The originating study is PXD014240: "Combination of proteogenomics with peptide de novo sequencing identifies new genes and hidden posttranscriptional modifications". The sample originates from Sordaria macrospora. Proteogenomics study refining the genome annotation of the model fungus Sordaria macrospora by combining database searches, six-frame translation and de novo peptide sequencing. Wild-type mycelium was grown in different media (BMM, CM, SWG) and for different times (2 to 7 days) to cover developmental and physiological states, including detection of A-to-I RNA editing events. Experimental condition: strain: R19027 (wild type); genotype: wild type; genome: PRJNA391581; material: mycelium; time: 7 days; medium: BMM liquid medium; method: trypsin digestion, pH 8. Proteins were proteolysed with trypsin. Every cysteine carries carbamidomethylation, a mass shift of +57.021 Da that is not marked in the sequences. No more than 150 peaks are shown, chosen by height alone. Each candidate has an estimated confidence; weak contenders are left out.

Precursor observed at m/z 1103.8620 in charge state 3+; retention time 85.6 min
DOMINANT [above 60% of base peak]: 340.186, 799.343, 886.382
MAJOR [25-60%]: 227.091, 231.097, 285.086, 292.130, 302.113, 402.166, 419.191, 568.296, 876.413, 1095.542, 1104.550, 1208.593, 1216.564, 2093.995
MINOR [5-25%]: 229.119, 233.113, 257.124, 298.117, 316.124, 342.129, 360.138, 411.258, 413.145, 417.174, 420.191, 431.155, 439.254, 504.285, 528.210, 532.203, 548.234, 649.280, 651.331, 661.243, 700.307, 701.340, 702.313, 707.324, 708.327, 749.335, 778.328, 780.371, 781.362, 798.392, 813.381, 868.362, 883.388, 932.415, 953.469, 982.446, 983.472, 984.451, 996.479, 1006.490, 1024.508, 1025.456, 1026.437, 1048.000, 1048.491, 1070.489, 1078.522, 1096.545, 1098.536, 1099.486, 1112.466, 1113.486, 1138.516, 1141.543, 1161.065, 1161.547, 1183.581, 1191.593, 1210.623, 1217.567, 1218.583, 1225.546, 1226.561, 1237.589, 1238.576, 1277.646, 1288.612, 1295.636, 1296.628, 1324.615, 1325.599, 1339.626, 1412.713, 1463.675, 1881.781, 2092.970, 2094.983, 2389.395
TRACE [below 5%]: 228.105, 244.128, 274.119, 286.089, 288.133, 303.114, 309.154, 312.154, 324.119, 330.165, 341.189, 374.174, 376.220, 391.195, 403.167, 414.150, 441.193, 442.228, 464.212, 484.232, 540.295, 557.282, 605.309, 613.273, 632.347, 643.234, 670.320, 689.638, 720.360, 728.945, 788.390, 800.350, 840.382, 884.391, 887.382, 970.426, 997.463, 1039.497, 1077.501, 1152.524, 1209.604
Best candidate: IVYQQSSFAALSPKEEEGEPELVETEWDV
Probability correct: 90%
Other possibilities: nothing close
Mods: none
Elemental formula: C148H221N33O53
Calculated monoisotopic mass: 3308.5612 Da
Precursor error: +0.9 ppm
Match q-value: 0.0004
Protein's organism: Sordaria macrospora
Peaks accounted for: y2 233.113 | int(VET-H2O) 312.154 | int(VET) 330.165 | int(PEL) 340.186 | int(PEL) iso1 341.189 | int(ETE-H2O) 342.129 | int(ETE) 360.138 | b3 376.220 | int(VYQ) 391.195 | int(EWD-H2O) 413.145 | int(EWD-H2O) iso1 414.150 | int(TEW) 417.174 | y3 419.191 | y3 iso1 420.191 | int(EWD) 431.155 | int(PELV) 439.254 | int(SPKE) 442.228 | b4 504.285 | int(TEWD) 532.203 | y4 548.234 | int(PELVE) 568.296 | b5 632.347 | y5 649.280 | y6 778.328 | b7-H2O 788.390 | b8 953.469 | b9-H2O 1006.490 | b9 1024.508 | b10-NH3 1078.522 | b10 1095.542 | b10 iso1 1096.545 | b11-NH3 1191.593 | b22-NH3++ 1208.593 | y10 1216.564 | y10 iso1 1217.567 | b12-H2O 1277.646 | y24++ 1339.626 | b19 2093.995 | b19 iso1 2094.983